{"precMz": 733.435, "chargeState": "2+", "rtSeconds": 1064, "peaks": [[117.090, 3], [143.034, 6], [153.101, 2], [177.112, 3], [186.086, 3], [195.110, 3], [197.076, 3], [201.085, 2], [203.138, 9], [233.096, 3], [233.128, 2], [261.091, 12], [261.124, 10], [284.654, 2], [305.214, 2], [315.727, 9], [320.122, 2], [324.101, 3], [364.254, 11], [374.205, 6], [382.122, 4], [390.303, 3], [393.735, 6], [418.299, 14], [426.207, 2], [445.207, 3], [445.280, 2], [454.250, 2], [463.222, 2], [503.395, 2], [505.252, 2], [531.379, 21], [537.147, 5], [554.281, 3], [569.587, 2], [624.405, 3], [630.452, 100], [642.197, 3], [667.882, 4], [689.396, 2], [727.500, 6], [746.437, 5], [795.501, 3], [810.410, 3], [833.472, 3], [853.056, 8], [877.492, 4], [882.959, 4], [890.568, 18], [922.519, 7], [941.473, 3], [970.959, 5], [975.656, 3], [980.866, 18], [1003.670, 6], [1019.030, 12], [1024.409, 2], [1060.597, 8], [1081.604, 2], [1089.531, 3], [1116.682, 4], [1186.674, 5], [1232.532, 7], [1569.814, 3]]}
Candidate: [TMTpro]-LLVPYLMEAI
Reliability: firm, 99%
Calculated mass: 1464.8587 Da; Share of listed intensity explained: 55%; Bonds covered: 7 of 9; Protein match: Hydroxyacyl-coenzyme A dehydrogenase, mitochondrial (HADH, Q16836); Position in protein: 222-231; Organism: Homo sapiens; Measured neutral mass: 1464.855 Da; Residues the ladder does not order: M7-E8, A9-I10
Annotated peaks:
- y2, 203.138
- y4, 463.222
- b1, 418.299
- b2, 531.379
- b3, 630.452
- b4, 727.500
- b5, 890.568
- b6, 1003.670
- y4-H2O, 445.207
- b7-H2O, 1116.682
- a1, 390.303
- a2, 503.395
- a6, 975.656
- internal EA, 201.085
- internal ME-CO, 233.096
- internal PY-CO, 233.128
- internal ME, 261.091
- internal PY, 261.124
- internal PYL, 374.205
- internal PYLM, 505.252
- tag ion, 305.214

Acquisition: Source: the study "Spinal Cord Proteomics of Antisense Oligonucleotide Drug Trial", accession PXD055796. Species sampled: Homo sapiens. Experimental condition: run type: fraction series; material: spinal cord tissue; extract: high-pH reversed-phase peptide fraction; fraction: 23. Proteins were subjected to digestion with trypsin. Instrument and fragmentation method: Orbitrap Astral, HCD.